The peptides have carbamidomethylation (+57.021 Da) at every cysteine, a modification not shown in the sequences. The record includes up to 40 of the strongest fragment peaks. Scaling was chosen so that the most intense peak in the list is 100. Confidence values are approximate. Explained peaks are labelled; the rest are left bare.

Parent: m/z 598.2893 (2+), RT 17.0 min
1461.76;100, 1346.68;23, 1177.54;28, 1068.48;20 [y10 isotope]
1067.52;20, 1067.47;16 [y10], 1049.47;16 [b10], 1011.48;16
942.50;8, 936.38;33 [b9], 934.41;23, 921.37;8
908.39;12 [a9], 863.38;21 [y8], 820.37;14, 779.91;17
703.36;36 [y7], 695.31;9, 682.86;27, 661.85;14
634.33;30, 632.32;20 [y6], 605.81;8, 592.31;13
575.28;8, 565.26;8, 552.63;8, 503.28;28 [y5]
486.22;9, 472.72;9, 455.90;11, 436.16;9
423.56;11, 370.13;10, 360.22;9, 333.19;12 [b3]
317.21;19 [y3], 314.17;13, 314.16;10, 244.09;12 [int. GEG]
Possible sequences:
#1 KGFCAEGEGLK, 99%
Modified residues: only the fixed ones | Chemical formula: C51H82N14O17S | Monoisotopic mass: 1194.5703 Da | Explained intensity: 34% | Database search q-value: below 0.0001 | Neutral mass: 1194.564 Da | Order not fixed by the main ion series: G2-F3, G7-E8

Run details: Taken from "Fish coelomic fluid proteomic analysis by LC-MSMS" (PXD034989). The digest was prepared with trypsin. The instrument was timsTOF Pro.